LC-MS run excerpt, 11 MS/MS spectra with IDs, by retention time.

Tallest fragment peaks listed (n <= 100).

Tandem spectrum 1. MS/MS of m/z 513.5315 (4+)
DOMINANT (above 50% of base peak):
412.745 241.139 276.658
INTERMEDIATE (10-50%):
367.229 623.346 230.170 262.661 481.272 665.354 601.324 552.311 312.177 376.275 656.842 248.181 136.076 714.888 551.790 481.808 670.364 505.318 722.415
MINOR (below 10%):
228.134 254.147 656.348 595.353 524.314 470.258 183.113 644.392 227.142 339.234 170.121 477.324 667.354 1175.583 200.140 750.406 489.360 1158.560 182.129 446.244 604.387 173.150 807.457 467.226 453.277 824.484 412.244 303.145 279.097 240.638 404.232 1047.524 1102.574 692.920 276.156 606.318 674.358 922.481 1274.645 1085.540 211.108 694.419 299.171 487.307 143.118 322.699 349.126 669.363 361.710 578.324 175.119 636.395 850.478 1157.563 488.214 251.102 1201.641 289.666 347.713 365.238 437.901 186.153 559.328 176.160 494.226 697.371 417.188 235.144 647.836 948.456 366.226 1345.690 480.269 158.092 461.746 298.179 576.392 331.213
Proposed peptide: (tmt)-HNAAVQVYDYREK(tmt) (almost certain, 99%)
Error: -1.6 ppm; Explained intensity: 75%; Order not shown by the fragments: none
Identified fragments: [(136.076, "immonium Y"), (200.140, "internal VQ-CO"), (228.134, "internal VQ"), (230.170, "intact tag"), (241.139, "b2(2+)"), (251.102, "internal YD-CO"), (276.658, "b3(2+)"), (279.097, "internal YD"), (299.171, "internal AVQ"), (312.177, "b4(2+)"), (322.699, "y3-NH3(2+)"), (331.213, "y3(2+)"), (339.234, "a1"), (361.710, "b5(2+)"), (367.229, "b1"), (376.275, "y1"), (404.232, "y4-NH3(2+)"), (412.745, "y4(2+)"), (453.277, "a2"), (461.746, "y5-NH3(2+)"), (470.258, "y5(2+)"), (481.272, "b2"), (487.307, "y2-H2O"), (505.318, "y2"), (524.314, "a3"), (551.790, "y6(2+)"), (552.311, "b3"), (595.353, "a4"), (601.324, "y7(2+)"), (606.318, "b4-NH3"), (623.346, "b4"), (644.392, "y3-NH3"), (656.348, "y8-H2O(2+)"), (656.842, "y8-NH3(2+)"), (665.354, "y8(2+)"), (694.419, "a5"), (714.888, "y9(2+)"), (722.415, "b5"), (750.406, "y10(2+)"), (807.457, "y4-NH3"), (824.484, "y4"), (850.478, "b6"), (922.481, "y5-NH3"), (1085.540, "y6-NH3"), (1102.574, "y6"), (1201.641, "y7")]

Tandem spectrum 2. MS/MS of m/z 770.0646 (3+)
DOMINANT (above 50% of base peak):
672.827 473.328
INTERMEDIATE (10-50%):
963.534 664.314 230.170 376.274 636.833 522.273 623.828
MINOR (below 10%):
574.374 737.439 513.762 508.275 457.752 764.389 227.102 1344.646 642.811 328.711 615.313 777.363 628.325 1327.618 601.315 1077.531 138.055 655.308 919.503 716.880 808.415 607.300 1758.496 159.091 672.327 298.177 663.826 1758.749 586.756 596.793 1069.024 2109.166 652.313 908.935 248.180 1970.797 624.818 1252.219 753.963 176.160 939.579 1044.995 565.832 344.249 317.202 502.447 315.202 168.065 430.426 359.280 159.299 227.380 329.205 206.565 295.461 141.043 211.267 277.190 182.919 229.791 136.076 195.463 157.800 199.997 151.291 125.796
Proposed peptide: (tmt)-RNREEEWDPEYTPK(tmt) at M+1 (almost certain, 99%)
Explained intensity: 71%; Order not shown by the fragments: R1-R3, P9-E10
Identified fragments: [(136.076, "immonium Y"), (159.091, "immonium W"), (227.102, "internal PE"), (230.170, "intact tag"), (328.711, "b3(2+)"), (376.274, "y1"), (457.752, "b5(2+)"), (473.328, "y2"), (513.762, "b6-NH3(2+)"), (522.273, "b6(2+)"), (574.374, "y3"), (615.313, "b7(2+)"), (663.826, "b8-H2O(2+)"), (664.314, "b8-NH3(2+)"), (672.827, "b8(2+)"), (737.439, "y4"), (777.363, "b10-NH3(2+)"), (963.534, "y6"), (1327.618, "b8-NH3"), (1344.646, "b8")]

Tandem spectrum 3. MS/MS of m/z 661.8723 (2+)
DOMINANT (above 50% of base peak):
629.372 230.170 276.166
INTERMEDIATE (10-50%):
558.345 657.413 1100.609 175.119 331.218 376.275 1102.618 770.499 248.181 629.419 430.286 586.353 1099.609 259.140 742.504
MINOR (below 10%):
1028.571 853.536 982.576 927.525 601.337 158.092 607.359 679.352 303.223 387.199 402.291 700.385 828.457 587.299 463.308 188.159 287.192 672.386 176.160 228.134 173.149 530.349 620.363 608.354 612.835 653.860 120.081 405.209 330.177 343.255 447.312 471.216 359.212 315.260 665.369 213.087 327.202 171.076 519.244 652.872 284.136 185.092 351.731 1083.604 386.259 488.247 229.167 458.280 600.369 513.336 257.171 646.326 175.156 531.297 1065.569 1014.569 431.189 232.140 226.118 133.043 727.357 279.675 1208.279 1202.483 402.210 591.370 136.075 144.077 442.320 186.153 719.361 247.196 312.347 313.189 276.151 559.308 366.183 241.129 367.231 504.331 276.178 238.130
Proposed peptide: (tmt)-TVQVIM(ox)ETR at M+1 (almost certain, 99%)
Explained intensity: 61%; Order not shown by the fragments: none
Identified fragments: [(158.092, "y1-NH3"), (175.119, "y1"), (230.170, "intact tag"), (259.140, "y2-NH3"), (276.166, "y2"), (303.223, "a1"), (327.202, "internal VQV"), (331.218, "b1"), (387.199, "y3-H2O"), (402.291, "a2"), (405.209, "y3"), (430.286, "b2"), (488.247, "y4-CH4SO"), (530.349, "a3"), (558.345, "b3"), (629.372, "precursor-CH4SO(2+)"), (629.419, "a4"), (657.413, "b4"), (742.504, "a5"), (770.499, "b5"), (828.457, "y7-CH4SO"), (853.536, "b6-CH4SO"), (927.525, "y8-CH4SO"), (982.576, "b7-CH4SO"), (1028.571, "b7-H2O")]

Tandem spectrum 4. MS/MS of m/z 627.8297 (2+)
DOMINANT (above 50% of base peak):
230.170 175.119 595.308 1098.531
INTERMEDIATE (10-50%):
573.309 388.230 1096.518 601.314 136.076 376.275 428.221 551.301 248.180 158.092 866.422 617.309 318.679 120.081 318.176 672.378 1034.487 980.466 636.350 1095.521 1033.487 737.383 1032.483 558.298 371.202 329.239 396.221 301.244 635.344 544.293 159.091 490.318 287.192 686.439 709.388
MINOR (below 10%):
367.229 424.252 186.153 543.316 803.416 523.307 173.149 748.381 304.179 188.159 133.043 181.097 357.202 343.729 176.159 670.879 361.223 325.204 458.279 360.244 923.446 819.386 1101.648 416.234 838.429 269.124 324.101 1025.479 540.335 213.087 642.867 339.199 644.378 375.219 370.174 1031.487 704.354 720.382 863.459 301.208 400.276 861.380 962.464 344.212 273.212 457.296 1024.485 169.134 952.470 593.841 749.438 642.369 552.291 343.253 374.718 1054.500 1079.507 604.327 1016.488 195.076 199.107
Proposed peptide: (tmt)-GTYWEGGVR at M+1 (almost certain, 99%)
Explained intensity: 33%; Order not shown by the fragments: T2-Y3
Identified fragments: [(136.076, "immonium Y"), (158.092, "y1-NH3"), (159.091, "immonium W"), (175.119, "y1"), (230.170, "intact tag"), (287.192, "b1"), (360.244, "a2"), (371.202, "y4-NH3"), (388.230, "y4"), (523.307, "a3"), (551.301, "b3"), (709.388, "a4"), (737.383, "b4"), (838.429, "a5"), (866.422, "b5"), (923.446, "b6"), (952.470, "a7"), (962.464, "b7-H2O"), (980.466, "b7")]

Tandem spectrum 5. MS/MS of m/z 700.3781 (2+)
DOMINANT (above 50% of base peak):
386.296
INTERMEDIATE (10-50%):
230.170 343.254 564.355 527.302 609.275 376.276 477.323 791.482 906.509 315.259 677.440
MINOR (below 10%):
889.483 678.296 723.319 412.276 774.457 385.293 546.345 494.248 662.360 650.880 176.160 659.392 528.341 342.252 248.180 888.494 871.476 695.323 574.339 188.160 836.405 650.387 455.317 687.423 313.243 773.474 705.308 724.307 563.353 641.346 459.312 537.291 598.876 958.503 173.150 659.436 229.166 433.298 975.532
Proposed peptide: (tmt)-LC(triox)DNLSTK(tmt) (highly likely, 90%)
Error: -1.0 ppm; Explained intensity: 58%; Order not shown by the fragments: none
Identified fragments: [(230.170, "intact tag"), (315.259, "a1"), (343.254, "b1"), (376.276, "y1"), (459.312, "y2-H2O"), (477.323, "y2"), (494.248, "b2"), (546.345, "y3-H2O"), (564.355, "y3"), (609.275, "b3"), (677.440, "y4"), (695.323, "a4"), (705.308, "b4-H2O"), (723.319, "b4"), (773.474, "y5-H2O"), (774.457, "y5-NH3"), (791.482, "y5"), (836.405, "b5"), (888.494, "y6-H2O"), (889.483, "y6-NH3"), (906.509, "y6")]

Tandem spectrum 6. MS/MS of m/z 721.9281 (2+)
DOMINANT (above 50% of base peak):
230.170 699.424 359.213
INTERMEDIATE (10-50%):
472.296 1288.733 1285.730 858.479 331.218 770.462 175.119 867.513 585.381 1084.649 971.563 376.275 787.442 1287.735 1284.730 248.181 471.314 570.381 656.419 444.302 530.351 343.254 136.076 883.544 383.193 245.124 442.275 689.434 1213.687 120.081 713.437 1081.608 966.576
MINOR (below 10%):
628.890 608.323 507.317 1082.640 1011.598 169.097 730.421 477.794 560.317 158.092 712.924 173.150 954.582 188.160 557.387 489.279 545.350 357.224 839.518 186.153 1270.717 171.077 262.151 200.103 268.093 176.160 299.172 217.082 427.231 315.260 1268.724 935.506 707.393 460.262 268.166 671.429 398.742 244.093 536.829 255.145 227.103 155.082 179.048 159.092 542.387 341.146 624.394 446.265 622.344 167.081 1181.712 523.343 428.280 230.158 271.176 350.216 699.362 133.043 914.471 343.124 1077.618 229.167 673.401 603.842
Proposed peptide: (tmt)-Q(deam)LLAGGIAGAVSR (almost certain, 99%)
Error: -2.7 ppm; Explained intensity: 49%; Order not shown by the fragments: none
Identified fragments: [(158.092, "y1-NH3"), (175.119, "y1"), (200.103, "internal AGA"), (230.170, "intact tag"), (245.124, "y2-NH3"), (262.151, "y2"), (299.172, "internal LAGG"), (331.218, "a1"), (359.213, "b1"), (444.302, "a2"), (472.296, "b2"), (489.279, "y5"), (557.387, "a3"), (560.317, "y6"), (585.381, "b3"), (656.419, "b4"), (673.401, "y7"), (712.924, "precursor-H2O(2+)"), (713.437, "b5"), (730.421, "y8"), (770.462, "b6"), (787.442, "y9"), (858.479, "y10"), (883.544, "b7"), (954.582, "b8"), (971.563, "y11"), (1011.598, "b9"), (1082.640, "b10"), (1084.649, "y12"), (1181.712, "b11")]

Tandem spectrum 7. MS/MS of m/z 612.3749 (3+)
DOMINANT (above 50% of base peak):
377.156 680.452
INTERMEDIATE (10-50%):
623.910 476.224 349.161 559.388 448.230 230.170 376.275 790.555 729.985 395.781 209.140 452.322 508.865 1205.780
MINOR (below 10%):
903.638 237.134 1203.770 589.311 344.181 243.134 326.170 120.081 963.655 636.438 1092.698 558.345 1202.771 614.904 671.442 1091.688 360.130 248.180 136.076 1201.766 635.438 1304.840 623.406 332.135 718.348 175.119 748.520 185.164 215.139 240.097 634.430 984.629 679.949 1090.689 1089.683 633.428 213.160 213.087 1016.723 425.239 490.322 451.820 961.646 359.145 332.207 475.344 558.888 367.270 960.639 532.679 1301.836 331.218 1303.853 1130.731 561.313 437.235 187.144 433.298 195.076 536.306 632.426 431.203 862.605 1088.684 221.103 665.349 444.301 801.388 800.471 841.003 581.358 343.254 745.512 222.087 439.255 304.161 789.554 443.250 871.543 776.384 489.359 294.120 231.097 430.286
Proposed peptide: (tmt)-ISQENEIGK(tmt)K(tmt) at M+2 (highly likely, 90%)
Explained intensity: 16%; Order not shown by the fragments: E4-E6
Identified fragments: [(230.170, "intact tag"), (343.254, "b1"), (367.270, "y2(2+)"), (376.275, "y1"), (395.781, "y3(2+)"), (430.286, "b2"), (452.322, "y4(2+)"), (558.345, "b3"), (790.555, "y3"), (903.638, "y4")]

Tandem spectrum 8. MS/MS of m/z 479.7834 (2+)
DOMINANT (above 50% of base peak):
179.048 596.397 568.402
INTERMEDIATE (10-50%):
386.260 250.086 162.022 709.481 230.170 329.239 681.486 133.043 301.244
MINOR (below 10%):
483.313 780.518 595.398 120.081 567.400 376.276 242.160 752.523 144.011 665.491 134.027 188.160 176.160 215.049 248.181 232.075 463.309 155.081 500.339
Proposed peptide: (tmt)-VGPLLAC(cam) (almost certain, 99%)
Error: +0.2 ppm; Explained intensity: 90%; Order not shown by the fragments: none
Identified fragments: [(133.043, "immonium C(cam)"), (155.081, "internal GP"), (179.048, "y1"), (230.170, "intact tag"), (232.075, "y2-H2O"), (250.086, "y2"), (301.244, "a1"), (329.239, "b1"), (386.260, "b2"), (483.313, "b3"), (568.402, "a4"), (596.397, "b4"), (681.486, "a5"), (709.481, "b5"), (752.523, "a6"), (780.518, "b6")]

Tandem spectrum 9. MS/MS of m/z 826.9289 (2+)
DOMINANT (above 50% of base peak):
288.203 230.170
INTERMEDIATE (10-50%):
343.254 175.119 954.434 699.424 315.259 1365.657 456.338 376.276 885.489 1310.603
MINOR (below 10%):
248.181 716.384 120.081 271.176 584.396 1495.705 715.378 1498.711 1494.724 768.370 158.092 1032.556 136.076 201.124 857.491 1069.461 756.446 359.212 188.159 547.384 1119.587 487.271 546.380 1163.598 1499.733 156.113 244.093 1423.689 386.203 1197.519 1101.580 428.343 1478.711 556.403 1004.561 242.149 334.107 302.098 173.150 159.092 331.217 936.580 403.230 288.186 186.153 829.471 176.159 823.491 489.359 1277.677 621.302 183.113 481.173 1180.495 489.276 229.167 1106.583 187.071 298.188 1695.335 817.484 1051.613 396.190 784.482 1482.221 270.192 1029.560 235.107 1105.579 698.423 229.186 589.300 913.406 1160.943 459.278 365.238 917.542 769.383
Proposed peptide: (tmt)-LLQDGEFSMDLR (almost certain, 99%)
Error: -0.6 ppm; Explained intensity: 74%; Order not shown by the fragments: none
Identified fragments: [(120.081, "immonium F"), (158.092, "y1-NH3"), (175.119, "y1"), (187.071, "internal GE"), (230.170, "intact tag"), (235.107, "internal FS"), (242.149, "internal LQ"), (244.093, "internal QD"), (270.192, "y2-H2O"), (271.176, "y2-NH3"), (288.203, "y2"), (302.098, "internal DGE"), (315.259, "a1"), (334.107, "internal SMD"), (343.254, "b1"), (386.203, "y3-NH3"), (403.230, "y3"), (428.343, "a2"), (456.338, "b2"), (481.173, "internal FSMD"), (556.403, "a3"), (584.396, "b3"), (621.302, "y5"), (699.424, "b4"), (756.446, "b5"), (768.370, "y6"), (857.491, "a6"), (885.489, "b6"), (954.434, "y8"), (1004.561, "a7"), (1032.556, "b7"), (1069.461, "y9"), (1101.580, "b8-H2O"), (1119.587, "b8"), (1180.495, "y10-NH3"), (1197.519, "y10"), (1310.603, "y11"), (1365.657, "b10")]

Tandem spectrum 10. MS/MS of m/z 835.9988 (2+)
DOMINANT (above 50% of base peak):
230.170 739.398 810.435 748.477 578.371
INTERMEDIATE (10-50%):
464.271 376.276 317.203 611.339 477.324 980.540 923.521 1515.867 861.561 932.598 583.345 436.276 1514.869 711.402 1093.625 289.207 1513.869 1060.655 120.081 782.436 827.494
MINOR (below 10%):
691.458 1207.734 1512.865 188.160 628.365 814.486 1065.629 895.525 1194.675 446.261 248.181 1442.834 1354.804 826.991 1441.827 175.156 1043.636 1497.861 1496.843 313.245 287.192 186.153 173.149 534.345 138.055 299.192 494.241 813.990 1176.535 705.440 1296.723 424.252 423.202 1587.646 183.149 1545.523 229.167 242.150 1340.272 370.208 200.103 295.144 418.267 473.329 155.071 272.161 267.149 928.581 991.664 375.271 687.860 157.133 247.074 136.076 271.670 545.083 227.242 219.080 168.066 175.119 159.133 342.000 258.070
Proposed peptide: (tmt)-SFFQALGITTK(tmt) (almost certain, 99%)
Error: +1.3 ppm; Explained intensity: 82%; Order not shown by the fragments: none
Identified fragments: [(120.081, "immonium F"), (200.103, "internal QA"), (230.170, "intact tag"), (242.150, "internal ALG"), (267.149, "internal FF-CO"), (272.161, "internal GIT"), (289.207, "a1"), (295.144, "internal FF"), (317.203, "b1"), (370.208, "internal QALG"), (376.276, "y1"), (423.202, "internal FFQ"), (436.276, "a2"), (446.261, "b2-H2O"), (464.271, "b2"), (477.324, "y2"), (494.241, "internal FFQA"), (578.371, "y3"), (583.345, "a3"), (611.339, "b3"), (691.458, "y4"), (711.402, "a4"), (739.398, "b4"), (748.477, "y5"), (782.436, "a5"), (810.435, "b5"), (826.991, "precursor-H2O(2+)"), (861.561, "y6"), (895.525, "a6"), (923.521, "b6"), (932.598, "y7"), (980.540, "b7"), (1043.636, "y8-NH3"), (1060.655, "y8"), (1065.629, "a8"), (1093.625, "b8"), (1194.675, "b9"), (1207.734, "y9"), (1354.804, "y10")]

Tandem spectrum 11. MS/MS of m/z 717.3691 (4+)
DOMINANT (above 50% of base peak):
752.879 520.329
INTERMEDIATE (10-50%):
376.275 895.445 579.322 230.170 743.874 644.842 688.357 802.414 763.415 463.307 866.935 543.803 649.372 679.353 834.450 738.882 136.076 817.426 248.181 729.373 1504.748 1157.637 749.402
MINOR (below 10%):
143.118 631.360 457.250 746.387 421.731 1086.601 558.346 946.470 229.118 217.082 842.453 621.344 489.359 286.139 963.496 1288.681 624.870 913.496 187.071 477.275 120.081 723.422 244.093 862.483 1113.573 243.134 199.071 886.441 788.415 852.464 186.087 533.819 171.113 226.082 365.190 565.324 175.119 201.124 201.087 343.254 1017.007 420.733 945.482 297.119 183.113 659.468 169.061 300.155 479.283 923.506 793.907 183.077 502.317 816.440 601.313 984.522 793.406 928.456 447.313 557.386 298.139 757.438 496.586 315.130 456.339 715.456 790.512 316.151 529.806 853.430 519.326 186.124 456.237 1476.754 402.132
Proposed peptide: (tmt)-LREELSEAMSEVEGLEANEGSK(tmt) at M+1 (almost certain, 99%)
Explained intensity: 77%; Order not shown by the fragments: R2-E4, L5-S6
Identified fragments: [(143.118, "internal GL-CO"), (169.061, "internal EG-H2O"), (171.113, "internal GL"), (183.077, "internal EA-H2O"), (183.113, "internal LS-H2O"), (186.087, "internal AN"), (187.071, "internal EG"), (199.071, "internal SE-H2O"), (201.087, "internal EA"), (201.124, "internal LS"), (217.082, "internal SE"), (226.082, "internal NE-H2O"), (229.118, "internal EV"), (230.170, "intact tag"), (243.134, "internal EL"), (244.093, "internal NE"), (286.139, "internal VEG"), (297.119, "internal EAN-H2O"), (298.139, "internal SEV-H2O"), (300.155, "internal EGL"), (315.130, "internal EAN"), (316.151, "internal SEV"), (343.254, "b1"), (376.275, "y1"), (463.307, "y2"), (479.283, "b6(2+)"), (502.317, "y3-H2O"), (520.329, "y3"), (543.803, "b7(2+)"), (579.322, "b8(2+)"), (631.360, "y4-H2O"), (644.842, "b9(2+)"), (649.372, "y4"), (679.353, "b10-H2O(2+)"), (688.357, "b10(2+)"), (743.874, "b11-H2O(2+)"), (746.387, "y5-NH3"), (752.879, "b11(2+)"), (757.438, "b4"), (763.415, "y5"), (793.406, "b12-H2O(2+)"), (793.907, "b12-NH3(2+)"), (802.414, "b12(2+)"), (816.440, "y6-H2O"), (817.426, "y6-NH3"), (834.450, "y6"), (866.935, "b13(2+)"), (886.441, "b14-H2O(2+)"), (895.445, "b14(2+)"), (945.482, "y7-H2O"), (946.470, "y7-NH3"), (963.496, "y7"), (1086.601, "b7"), (1157.637, "b8"), (1288.681, "b9"), (1476.754, "a11"), (1504.748, "b11")]

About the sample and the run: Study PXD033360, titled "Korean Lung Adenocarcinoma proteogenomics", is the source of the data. The biological material was derived from Homo sapiens. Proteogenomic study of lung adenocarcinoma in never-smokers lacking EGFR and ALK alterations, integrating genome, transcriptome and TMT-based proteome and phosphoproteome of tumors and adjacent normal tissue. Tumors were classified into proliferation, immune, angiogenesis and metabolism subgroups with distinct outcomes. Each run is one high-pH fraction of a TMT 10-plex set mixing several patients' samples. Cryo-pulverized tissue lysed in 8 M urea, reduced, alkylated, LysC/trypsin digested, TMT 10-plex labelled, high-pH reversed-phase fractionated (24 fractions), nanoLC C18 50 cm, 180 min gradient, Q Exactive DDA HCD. Experimental condition: material: lung tissue; clinical group: never-smoker lung adenocarcinoma without EGFR or ALK alteration; extract: tryptic peptides, high-pH reversed-phase fraction, global proteome; fraction: 10. Enzyme used for proteolysis: trypsin. Spectra were recorded on Q Exactive using HCD fragmentation.